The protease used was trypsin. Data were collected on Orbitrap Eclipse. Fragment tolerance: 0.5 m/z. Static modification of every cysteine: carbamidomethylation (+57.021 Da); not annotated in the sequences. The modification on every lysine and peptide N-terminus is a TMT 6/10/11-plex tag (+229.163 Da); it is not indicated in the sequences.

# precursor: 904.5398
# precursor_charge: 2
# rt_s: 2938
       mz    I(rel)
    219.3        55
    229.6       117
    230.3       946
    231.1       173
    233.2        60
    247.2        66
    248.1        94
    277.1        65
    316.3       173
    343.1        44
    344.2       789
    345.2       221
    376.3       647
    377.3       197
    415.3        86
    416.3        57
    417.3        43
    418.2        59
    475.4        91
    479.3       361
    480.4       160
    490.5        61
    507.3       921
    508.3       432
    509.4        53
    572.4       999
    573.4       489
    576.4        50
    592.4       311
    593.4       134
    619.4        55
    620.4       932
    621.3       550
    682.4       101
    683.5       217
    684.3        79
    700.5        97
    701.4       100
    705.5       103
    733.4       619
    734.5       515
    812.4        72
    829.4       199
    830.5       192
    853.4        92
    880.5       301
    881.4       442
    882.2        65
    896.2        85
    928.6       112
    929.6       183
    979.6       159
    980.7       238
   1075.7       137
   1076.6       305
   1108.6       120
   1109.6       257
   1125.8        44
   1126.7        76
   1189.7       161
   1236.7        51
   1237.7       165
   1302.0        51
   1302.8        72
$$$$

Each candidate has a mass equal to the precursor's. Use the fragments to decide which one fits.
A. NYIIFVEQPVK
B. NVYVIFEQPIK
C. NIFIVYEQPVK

Candidate A.

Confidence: very high
Assigned peaks: 376.3 is y1 +K; 475.4 is y2 +V; 572.4 is y3 +P; 700.5 is y4 +Q; 829.4 is y5 +E; 415.3 is y5 2+; 928.6 is y6 +V; 1075.7 is y7 +F; 344.2 is b1 +N; 507.3 is b2 +Y; 620.4 is b3 +I; 733.4 is b4 +I; 880.5 is b5 +F; 979.6 is b6 +V; 1108.6 is b7 +E; 1236.7 is b8 +Q; 682.4 is y4-H2O; 683.5 is y4-NH3; 812.4 is y5-NH3; 316.3 is a1; 479.3 is a2; 592.4 is a3; 705.5 is a4; 377.3 is y1 13C; 573.4 is y3 13C; 684.3 is y4-NH3 13C